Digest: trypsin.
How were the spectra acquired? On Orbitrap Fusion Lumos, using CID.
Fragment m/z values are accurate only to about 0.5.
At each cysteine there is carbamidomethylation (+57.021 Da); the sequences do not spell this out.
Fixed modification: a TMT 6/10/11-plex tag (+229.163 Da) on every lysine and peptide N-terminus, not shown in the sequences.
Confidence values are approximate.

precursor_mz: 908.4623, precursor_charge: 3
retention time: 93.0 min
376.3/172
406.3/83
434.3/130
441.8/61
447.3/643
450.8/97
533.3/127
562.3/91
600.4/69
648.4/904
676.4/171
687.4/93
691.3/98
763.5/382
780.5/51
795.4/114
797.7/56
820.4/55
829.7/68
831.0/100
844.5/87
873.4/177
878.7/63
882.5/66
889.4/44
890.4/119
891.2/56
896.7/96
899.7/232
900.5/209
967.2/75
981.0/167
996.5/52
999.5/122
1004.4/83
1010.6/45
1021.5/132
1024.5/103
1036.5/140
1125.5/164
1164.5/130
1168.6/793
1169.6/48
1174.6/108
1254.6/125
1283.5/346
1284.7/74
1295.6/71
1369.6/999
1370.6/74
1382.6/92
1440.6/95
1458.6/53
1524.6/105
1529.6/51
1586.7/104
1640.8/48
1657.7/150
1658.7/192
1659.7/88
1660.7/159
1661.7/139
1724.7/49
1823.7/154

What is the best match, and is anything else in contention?
ASNGQWYQMNDSLVHSSNVK (confidence 0.99)

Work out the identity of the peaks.
376.3 (y1), 450.8 (y6²⁺), 600.4 (y9²⁺), 648.4 (b9²⁺), 676.4 (y4), 687.4 (b5), 763.5 (y5), 780.5 (y12²⁺), 844.5 (y13²⁺), 873.4 (b6), 882.5 (y6-H2O), 900.5 (y6), 981.0 (b15²⁺), 999.5 (y7), 1024.5 (b16²⁺), 1036.5 (b7), 1125.5 (b18²⁺), 1164.5 (b8), 1168.6 (y18²⁺), 1174.6 (b19²⁺), 1295.6 (b9), 1524.6 (b11), 1724.7 (b13), 1823.7 (b14)

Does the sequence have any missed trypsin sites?
Count: 0.

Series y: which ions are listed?
y1, y4, y5, y6, y7, y9, y12, y13 and y18.

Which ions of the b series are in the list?
b5, b6, b7, b8, b9, b11, b13, b14, b15, b16, b18 and b19.